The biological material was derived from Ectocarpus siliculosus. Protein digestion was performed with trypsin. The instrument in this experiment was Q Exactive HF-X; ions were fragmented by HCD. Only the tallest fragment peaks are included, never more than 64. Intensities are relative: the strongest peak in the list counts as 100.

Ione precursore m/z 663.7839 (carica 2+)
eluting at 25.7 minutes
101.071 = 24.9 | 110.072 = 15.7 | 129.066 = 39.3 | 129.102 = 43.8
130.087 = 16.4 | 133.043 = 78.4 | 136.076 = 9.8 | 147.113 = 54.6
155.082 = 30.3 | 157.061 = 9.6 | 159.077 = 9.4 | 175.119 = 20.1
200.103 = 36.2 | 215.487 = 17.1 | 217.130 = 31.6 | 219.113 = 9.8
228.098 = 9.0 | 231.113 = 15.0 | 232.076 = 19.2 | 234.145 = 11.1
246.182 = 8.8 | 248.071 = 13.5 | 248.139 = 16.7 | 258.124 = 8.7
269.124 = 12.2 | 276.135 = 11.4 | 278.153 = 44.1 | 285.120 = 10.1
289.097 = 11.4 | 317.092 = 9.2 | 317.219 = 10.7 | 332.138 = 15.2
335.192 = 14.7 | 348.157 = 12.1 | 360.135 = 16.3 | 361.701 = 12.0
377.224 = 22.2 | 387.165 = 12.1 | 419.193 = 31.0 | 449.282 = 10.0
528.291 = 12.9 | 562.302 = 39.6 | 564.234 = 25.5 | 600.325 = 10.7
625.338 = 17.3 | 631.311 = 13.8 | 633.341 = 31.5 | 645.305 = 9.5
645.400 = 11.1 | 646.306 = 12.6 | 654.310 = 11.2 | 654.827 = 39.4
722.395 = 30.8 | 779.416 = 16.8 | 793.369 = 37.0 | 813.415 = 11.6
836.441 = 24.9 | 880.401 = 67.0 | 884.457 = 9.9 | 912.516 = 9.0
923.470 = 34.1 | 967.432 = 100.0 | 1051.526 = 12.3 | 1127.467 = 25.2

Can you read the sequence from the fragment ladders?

Precursor neutral mass is 1325.553 Da (m/z 663.7839, charge state 2+).

y series from the C-terminal end, starting value H2O + H+ (19.018):
y1 147.113: +128.095 = K
y2 278.153: +131.040 = M
y3 377.224: +99.071 = V
y5 562.302: +185.078 = a gap (could be A + N, or G + Q, in either order)
y6 633.341: +71.039 = A
y7 793.369: +160.028 = C(+57.02)
y8 880.401: +87.032 = S
y9 967.432: +87.031 = S
y10 1127.467: +160.035 = C(+57.02)
Difference between MH+ and the last y ion: 199.09 = a gap (could be A + Q, in either order)

Start at 1.007 (a proton) and follow the b series from the N-terminus:
b 129.066: +128.059 = a gap (could be Q, or A + G, in either order)
b 200.103: +71.037 = A
b 360.135: +160.032 = C(+57.02)

Partial sequence: {128.059}AC(+57.02)SSC(+57.02)A{185.078}VMK.

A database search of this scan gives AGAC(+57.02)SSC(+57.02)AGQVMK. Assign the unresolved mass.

AG weighs 128.059, for the gap of 128.059.
GQ weighs 185.080, for the gap of 185.078.
Total: 1325.553 Da calculated, 1325.553 Da from the precursor.

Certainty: almost certain
Interpreted peaks:
- 147.113: y1 +K
- 278.153: y2 +M
- 377.224: y3 +V
- 562.302: y5 +GQ
- 633.341: y6 +A
- 793.369: y7 +C(+57.02)
- 880.401: y8 +S
- 967.432: y9 +S
- 1127.467: y10 +C(+57.02)
- 564.234: y10^2
- 129.066: b2 +AG
- 200.103: b3 +A
- 360.135: b4 +C(+57.02)
- 129.102: y1-H2O
- 130.087: y1-NH3
- 101.071: a2
- 332.138: a4
- 232.076: int. AC(+57.02)
- 248.071: int. C(+57.02)S
- 289.097: int. GAC(+57.02)
- 133.043: imm(C(cam))